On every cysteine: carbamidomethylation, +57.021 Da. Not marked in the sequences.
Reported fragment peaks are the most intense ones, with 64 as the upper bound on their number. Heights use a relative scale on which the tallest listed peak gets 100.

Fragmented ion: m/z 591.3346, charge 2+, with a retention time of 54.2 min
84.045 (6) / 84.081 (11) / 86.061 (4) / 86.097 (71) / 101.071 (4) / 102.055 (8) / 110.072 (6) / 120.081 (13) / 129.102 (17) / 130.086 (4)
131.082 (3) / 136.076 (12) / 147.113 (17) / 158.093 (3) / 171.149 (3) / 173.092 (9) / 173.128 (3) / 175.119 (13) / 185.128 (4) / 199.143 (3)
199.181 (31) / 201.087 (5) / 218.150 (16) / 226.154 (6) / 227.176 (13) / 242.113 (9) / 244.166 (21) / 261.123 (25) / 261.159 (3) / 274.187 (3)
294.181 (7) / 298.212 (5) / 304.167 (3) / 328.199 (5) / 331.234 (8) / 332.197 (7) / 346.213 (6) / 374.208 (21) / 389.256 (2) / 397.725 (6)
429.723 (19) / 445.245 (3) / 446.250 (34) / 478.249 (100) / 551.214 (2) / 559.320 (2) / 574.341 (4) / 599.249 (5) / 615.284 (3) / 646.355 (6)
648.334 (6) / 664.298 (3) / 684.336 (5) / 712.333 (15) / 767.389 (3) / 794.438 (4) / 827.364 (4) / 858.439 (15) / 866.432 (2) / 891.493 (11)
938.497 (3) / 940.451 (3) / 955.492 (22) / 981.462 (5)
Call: ILPPEM[Oxidation]QLPK - 0.90
Modifications: oxidation on M6 | Theoretical neutral mass: 1180.6526 Da | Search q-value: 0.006 | Source protein: Protocadherin Fat 1 (FAT1, Q14517) | Location: 2693-2702 | Protein's organism: Homo sapiens | Neutral mass: 1180.655 Da
Peak annotations:
84.045 (6) <immonium E-H2O> / 84.081 (11) <immonium K-NH3> / 86.061 (4) <n/a> / 86.097 (71) <immonium L/I> / 101.071 (4) <immonium Q> / 102.055 (8) <immonium E> / 110.072 (6) <n/a> / 120.081 (13) <n/a> / 129.102 (17) <y1-H2O> / 130.086 (4) <y1-NH3>
131.082 (3) <n/a> / 136.076 (12) <n/a> / 147.113 (17) <y1> / 158.093 (3) <n/a> / 171.149 (3) <n/a> / 173.092 (9) <n/a> / 173.128 (3) <n/a> / 175.119 (13) <n/a> / 185.128 (4) <n/a> / 199.143 (3) <n/a>
199.181 (31) <a2> / 201.087 (5) <n/a> / 218.150 (16) <n/a> / 226.154 (6) <y2-H2O> / 227.176 (13) <b2> / 242.113 (9) <n/a> / 244.166 (21) <y2> / 261.123 (25) <n/a> / 261.159 (3) <n/a> / 274.187 (3) <n/a>
294.181 (7) <n/a> / 298.212 (5) <n/a> / 304.167 (3) <n/a> / 328.199 (5) <n/a> / 331.234 (8) <n/a> / 332.197 (7) <n/a> / 346.213 (6) <n/a> / 374.208 (21) <n/a> / 389.256 (2) <n/a> / 397.725 (6) <y7-CH4SO++>
429.723 (19) <y7++> / 445.245 (3) <n/a> / 446.250 (34) <y8-CH4SO++> / 478.249 (100) <y8++> / 551.214 (2) <n/a> / 559.320 (2) <n/a> / 574.341 (4) <n/a> / 599.249 (5) <internal PPEM[Oxidation]Q> / 615.284 (3) <internal PEM[Oxidation]QL> / 646.355 (6) <n/a>
648.334 (6) <n/a> / 664.298 (3) <n/a> / 684.336 (5) <n/a> / 712.333 (15) <internal PPEM[Oxidation]QL> / 767.389 (3) <n/a> / 794.438 (4) <y7-CH4SO> / 827.364 (4) <n/a> / 858.439 (15) <y7> / 866.432 (2) <n/a> / 891.493 (11) <y8-CH4SO>
938.497 (3) <b8> / 940.451 (3) <n/a> / 955.492 (22) <y8> / 981.462 (5) <n/a>

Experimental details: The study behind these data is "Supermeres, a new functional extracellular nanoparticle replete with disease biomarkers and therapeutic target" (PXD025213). Sample source (organism): Homo sapiens. The protease used was trypsin. Instrument: Q Exactive Plus, HCD.